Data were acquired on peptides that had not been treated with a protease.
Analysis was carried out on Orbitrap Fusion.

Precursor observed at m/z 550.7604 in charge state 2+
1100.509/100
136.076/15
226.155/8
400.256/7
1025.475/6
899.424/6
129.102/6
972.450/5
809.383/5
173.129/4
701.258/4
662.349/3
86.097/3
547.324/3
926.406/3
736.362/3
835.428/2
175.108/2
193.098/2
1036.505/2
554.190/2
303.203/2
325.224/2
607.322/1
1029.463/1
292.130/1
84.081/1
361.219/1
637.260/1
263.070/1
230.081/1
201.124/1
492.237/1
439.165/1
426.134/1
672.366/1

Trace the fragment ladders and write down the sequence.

A neutral mass of 1099.506 Da follows from the precursor at m/z 550.7604 with charge 2+.

Starting from water plus a proton (19.018), the y series reads from the C-terminus:
y? 175.108: +156.090 = perhaps R, or G + V (order unknown)
y? 303.203: +128.095 = K
y? 400.256: +97.053 = P
y? 547.324: +147.068 = F
y? 662.349: +115.025 = D
y? 809.383: +147.034 = M(+15.99)
y? 972.450: +163.067 = Y
y? 1029.463: +57.013 = G
The last y ion falls 71.05 short of MH+, which corresponds to A

The b series is read from the N-terminus and starts from a proton (1.007):
b? 292.130: +291.123 = perhaps Q + Y (order unknown)
b? 439.165: +147.035 = M(+15.99)
b? 554.190: +115.025 = D
b? 701.258: +147.068 = F
b? 926.406: +225.148 = perhaps K + P (order unknown)
b? 1025.475: +99.069 = V
Step from the last b ion to MH+ less water: 57.03 = G

For the matched peptide, AGYM(+15.99)DFPKVG, the calculated mass is 1099.501 Da.

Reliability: high
Identified fragments: 84.081 is Imm-K-17; 136.076 is Imm-Y; 175.108 is y2; 292.130 is b3; 303.203 is y3; 325.224 is internal PKV; 400.256 is y4; 426.134 is internal YM(+15.99)D; 439.165 is b4; 547.324 is y5; 554.190 is b5; 637.260 is b6-64; 662.349 is y6; 701.258 is b6; 809.383 is y7; 926.406 is b8; 972.450 is y8; 1025.475 is b9; 1029.463 is y9; 1100.509 is parent
Apparently also in the isolation window: SLYEM(+15.99)VSRV (2+, m/z 550.28): 201.124 is b2; 361.219 is y3; 607.322 is y5; 736.362 is y6; 899.424 is y7